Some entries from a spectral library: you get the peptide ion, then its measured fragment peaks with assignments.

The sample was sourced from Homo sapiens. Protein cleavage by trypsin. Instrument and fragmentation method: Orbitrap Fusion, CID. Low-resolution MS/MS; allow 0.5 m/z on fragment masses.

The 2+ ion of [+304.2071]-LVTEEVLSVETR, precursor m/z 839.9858
276.12 270 y2
390.34 200 a1
418.32 647 b1
451.24 248
477.86 191
488.36 185
494.58 323
517.41 320 b2
591.38 412 y5
667.37 262
671.51 230
708.34 195
712.99 186
715.13 270
724.69 178
728.24 172
732.51 175
747.46 272 b4
750.52 176
770.24 202
783.66 183
784.86 358
787.48 237
797.87 212
798.75 215
803.50 227 y7
804.43 204
808.27 540
809.22 503
811.11 265
813.05 734
816.26 383
817.37 199
818.06 365
819.89 250
821.91 463
823.09 425
828.38 301
829.69 215
830.82 667 precursor-H2O++
831.66 483
876.53 297 b5
897.73 177
905.23 206
913.26 193
921.01 181
932.45 209 y8
946.63 272
975.62 544 b6
1043.51 184 y9-H2O
1061.60 224 y9
1074.35 212
1088.76 508 b7
1162.67 672 y10
1163.53 330 y10 isotope
1261.67 904 y11
1262.80 431 y11 isotope
1403.79 255 b10
1519.81 321
1520.86 275
1521.88 508
1522.89 831
1523.88 999
1524.91 854
Certainty: very high, 99%

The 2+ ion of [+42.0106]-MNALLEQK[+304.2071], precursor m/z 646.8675
288.10 51 b2
359.10 163 b3
411.32 45 y4++
417.30 59
451.30 609 y1
452.18 96 y1 isotope
467.58 108
468.48 79
472.28 312 b4
473.21 43 b4 isotope
477.40 222
516.24 96
525.60 222
526.40 51
534.84 235
535.49 66
538.42 120
560.42 85 y7++
577.36 45
578.54 52
579.43 369 y2
580.45 64 y2 isotope
582.08 587
582.92 127
585.33 408 b5
586.27 128 b5 isotope
591.24 125
591.93 107
594.48 54
595.37 289
596.49 175
615.86 48
625.96 44
629.18 69
630.02 56
633.40 51
634.33 84
638.08 999 precursor-H2O++
639.01 88
655.33 70
658.21 83
664.12 87
683.33 125
691.45 46 y3-NH3
699.46 54
701.94 55
702.99 229
703.97 53
705.51 68
708.39 295 y3
709.36 58 y3 isotope
712.15 249
712.82 46
714.38 322 b6
715.32 148 b6 isotope
744.91 49
759.21 462
760.02 96
807.92 55
816.65 72
821.53 233 y4
822.57 64 y4 isotope
876.86 53
1049.49 48
Certainty: very high, 99%

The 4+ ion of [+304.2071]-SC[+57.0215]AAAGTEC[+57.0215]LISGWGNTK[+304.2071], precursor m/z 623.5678
333.74 16
347.79 23
353.31 14
383.28 33
411.71 26
446.49 15
451.35 59 y1
452.34 12 y1 isotope
453.39 19
462.34 22
474.89 42
483.89 40
518.05 55
518.91 23
526.53 15
527.44 42
548.35 81
549.34 23
551.37 12
552.35 30
561.39 11
564.39 18
570.40 17
574.65 15
575.42 18
584.02 37
584.81 13
589.78 10
594.08 11
603.71 62
604.59 19
606.85 13
610.53 42
612.01 10
614.83 999
615.97 21
640.98 11
660.54 113
661.54 31
663.60 32
675.17 84
681.12 14
694.31 18
709.98 17
710.72 13
711.59 26
720.02 91 b11++
721.02 33
754.57 11
763.25 26
763.94 45
765.40 16
776.16 16
783.18 28
785.05 18
835.58 14
855.53 24
864.20 30 y13++
885.16 17
904.69 11
Certainty: very high, 99%

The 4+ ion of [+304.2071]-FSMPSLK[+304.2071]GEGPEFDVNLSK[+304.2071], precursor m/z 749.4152
450.40 14
451.27 82 y1
452.98 15
467.40 17
537.24 14
538.37 270 y2
539.20 72
546.16 17
618.00 14
623.96 16
651.43 39 y3
652.38 17
670.16 15
672.87 14
691.65 24
696.84 40
700.50 165 b7++
701.38 25
704.95 41
705.95 21
711.34 35
729.18 33
732.93 22
734.44 37
738.52 21
740.87 112
762.25 15
765.50 56 y4
766.65 16 y4 isotope
774.18 26
775.92 33
779.97 33
782.31 52
791.35 39
793.06 107
793.88 66
799.01 32
801.45 17
806.67 16
813.77 18
815.65 14
820.05 999
820.96 63
822.06 35
824.45 15
825.24 18
831.33 16
833.38 22
836.49 17
838.02 14
842.95 90
844.32 19
846.48 18
848.26 22
849.19 88
871.99 33
935.11 38 b12++
939.28 24
947.02 21
1008.73 23 b13++
1009.55 17
1066.18 44 b14++
1115.95 98 b15++
1173.45 18
Certainty: very high, 99%